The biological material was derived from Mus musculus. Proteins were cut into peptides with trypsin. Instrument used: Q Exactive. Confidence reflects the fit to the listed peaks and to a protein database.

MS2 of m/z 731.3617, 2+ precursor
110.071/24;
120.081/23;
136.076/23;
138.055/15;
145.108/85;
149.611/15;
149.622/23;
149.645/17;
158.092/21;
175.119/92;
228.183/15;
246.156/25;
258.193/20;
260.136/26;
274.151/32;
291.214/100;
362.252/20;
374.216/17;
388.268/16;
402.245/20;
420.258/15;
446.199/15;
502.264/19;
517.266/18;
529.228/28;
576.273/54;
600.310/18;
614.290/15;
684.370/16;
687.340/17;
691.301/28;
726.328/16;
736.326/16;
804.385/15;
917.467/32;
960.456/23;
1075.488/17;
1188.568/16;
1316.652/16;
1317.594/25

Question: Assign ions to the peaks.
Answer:
175.119,y1
145.108,cleaved tag
274.151,b1
246.156,a1
960.456,y8
158.092,y1-NH3
502.264,b3
600.310,y5
1075.488,y9
374.216,y3
687.340,y6
1188.568,y10

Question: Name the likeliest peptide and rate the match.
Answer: [iTRAQ4plex]-EIDC[Carbamidomethyl]LSPEAQR
Probability: 99%

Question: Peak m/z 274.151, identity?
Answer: The ion b1 accounts for m/z 274.151: the first residue (E), charge 1+.

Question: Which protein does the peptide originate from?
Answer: Leucine-rich repeat flightless-interacting protein 1 (Lrrfip1, Q3UZ39), residues 11 to 21.